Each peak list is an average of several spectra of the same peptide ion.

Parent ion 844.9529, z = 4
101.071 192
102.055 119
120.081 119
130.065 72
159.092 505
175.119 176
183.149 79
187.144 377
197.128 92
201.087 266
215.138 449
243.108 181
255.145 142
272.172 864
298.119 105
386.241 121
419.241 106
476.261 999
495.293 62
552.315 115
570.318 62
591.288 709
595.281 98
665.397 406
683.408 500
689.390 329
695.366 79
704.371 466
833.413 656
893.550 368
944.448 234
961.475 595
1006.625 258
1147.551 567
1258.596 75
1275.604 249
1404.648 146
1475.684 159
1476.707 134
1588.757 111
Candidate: TLGLQGLPLIAENGAVIQLAEQWQEIDGFPR
P(correct): 99%
Competing matches: none
Mods: none
Chemical formula: C153H242N40O46
Bond coverage: 18 of 30
Protein match: Mannosyl-3-phosphoglycerate phosphatase (yedP, P76329)
Position in protein: 60-90
Residues the ladder does not order: T1-L2, G3-G6, P8-L9, A11-Q18
Fragment annotation:
mz,ion
175.12,y1
272.17,y2
419.24,y3
476.26,y4
591.29,y5
704.37,y6
833.41,y7
961.48,y8
1147.55,y9
1275.60,y10
1404.65,y11
1475.68,y12
1588.76,y13
215.14,b2
570.32,b6
683.41,b7
893.55,b9
1006.63,b10
255.15,y2-NH3
944.45,y8-NH3
1258.60,y10-NH3
197.13,b2-H2O
495.29,b5-H2O
552.32,b6-H2O
665.40,b7-H2O
187.14,a2
201.09,AE internal
243.11,NGA internal
101.07,immonium Q
102.06,immonium E
120.08,immonium F
159.09,immonium W
1476.71,y12 isotope

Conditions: The analysed material came from Escherichia coli. The fragmentation method was HCD.